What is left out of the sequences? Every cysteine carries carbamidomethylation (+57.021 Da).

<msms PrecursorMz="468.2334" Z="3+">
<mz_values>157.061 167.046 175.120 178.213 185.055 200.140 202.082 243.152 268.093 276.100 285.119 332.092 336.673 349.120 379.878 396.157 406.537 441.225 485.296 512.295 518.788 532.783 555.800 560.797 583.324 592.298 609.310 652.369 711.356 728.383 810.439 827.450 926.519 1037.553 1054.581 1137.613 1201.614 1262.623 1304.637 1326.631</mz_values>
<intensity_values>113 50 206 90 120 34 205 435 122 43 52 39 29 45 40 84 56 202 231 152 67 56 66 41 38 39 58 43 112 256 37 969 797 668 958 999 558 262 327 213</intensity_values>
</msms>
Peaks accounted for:
175.12  y1
185.06  b2-NH3
202.08  b2
243.15  y4++
276.10  internal M(ox)Q
285.12  b3-CH4SO
332.09  b3-NH3
349.12  b3
485.30  y4
518.79  y9-H2O++
711.36  y6-NH3
728.38  y6
827.45  y7
926.52  y8
1037.55  y9-NH3
1054.58  y9
1137.61  y10-CH4SO
1201.61  y10
Candidate sequences:
1. SNM(ox)QVVNEPGRR	very strong
Modifications: oxidation on M3
Chemical formula: C55H95N21O20S
Precursor error: +0.1 ppm
From protein: CCR4-NOT transcription complex subunit 1 (LOC113504324, A0A7E5WNX7)
Residues: 2214-2225
Organism: Trichoplusia ni
Neutral mass: 1401.678 Da

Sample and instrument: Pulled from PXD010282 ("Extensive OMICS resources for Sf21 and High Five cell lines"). Organisms in this study: Spodoptera frugiperda and Trichoplusia ni. The proteins underwent trypsin digestion. Fragment peaks have been charge-reduced to 1+ wherever their charge could be determined.